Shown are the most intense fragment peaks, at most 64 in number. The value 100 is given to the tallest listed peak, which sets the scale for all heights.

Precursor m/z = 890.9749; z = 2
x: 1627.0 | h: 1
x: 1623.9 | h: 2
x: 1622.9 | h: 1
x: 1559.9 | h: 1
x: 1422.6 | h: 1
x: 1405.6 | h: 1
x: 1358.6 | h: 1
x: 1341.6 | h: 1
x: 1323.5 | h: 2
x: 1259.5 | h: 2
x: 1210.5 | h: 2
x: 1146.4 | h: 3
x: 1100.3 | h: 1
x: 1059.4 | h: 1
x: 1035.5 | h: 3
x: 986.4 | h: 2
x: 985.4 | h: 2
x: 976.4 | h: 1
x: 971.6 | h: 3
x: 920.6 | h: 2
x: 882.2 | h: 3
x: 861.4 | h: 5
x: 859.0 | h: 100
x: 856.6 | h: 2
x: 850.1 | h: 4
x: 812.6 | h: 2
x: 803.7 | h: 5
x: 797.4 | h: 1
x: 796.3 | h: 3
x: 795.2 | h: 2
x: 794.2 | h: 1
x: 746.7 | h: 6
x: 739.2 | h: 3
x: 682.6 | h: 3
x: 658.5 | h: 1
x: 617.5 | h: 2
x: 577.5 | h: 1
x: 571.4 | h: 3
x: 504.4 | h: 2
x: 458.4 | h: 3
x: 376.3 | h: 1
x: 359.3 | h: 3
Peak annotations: 376.3 -> y1 +K[TMT6plex] | 504.4 -> y2 +Q | 617.5 -> y3 +I | 746.7 -> y4 +E | 458.4 -> b2 +[TMT6plex]-EV | 571.4 -> b3 +L | 920.6 -> b6 +SM[Oxidation]D | 1035.5 -> b7 +D | 882.2 -> prec-18^2+
Leading candidate: [TMT6plex]-EVLSM[Oxidation]DDEIQK[TMT6plex], secure, 99%
Mods: a TMT 6/10/11-plex tag on the N-terminus, oxidation on M5 and a TMT 6/10/11-plex tag on K11 | Error: +1.3 ppm | Precursor neutral mass: 1779.935 Da

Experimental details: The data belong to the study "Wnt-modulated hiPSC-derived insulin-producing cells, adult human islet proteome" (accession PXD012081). Taxonomy: Homo sapiens. Recorded for this sample: run type: fraction series; material: hiPSC-derived pancreatic endocrine cells and adult pancreatic islets (mixed in TMT pool); extract: basic pH reversed-phase peptide fraction. The enzyme used for digestion was trypsin. The peptide ions were fragmented by CID; the mass spectrometer was Orbitrap Fusion. MS2 resolution: low (0.5 m/z tolerance).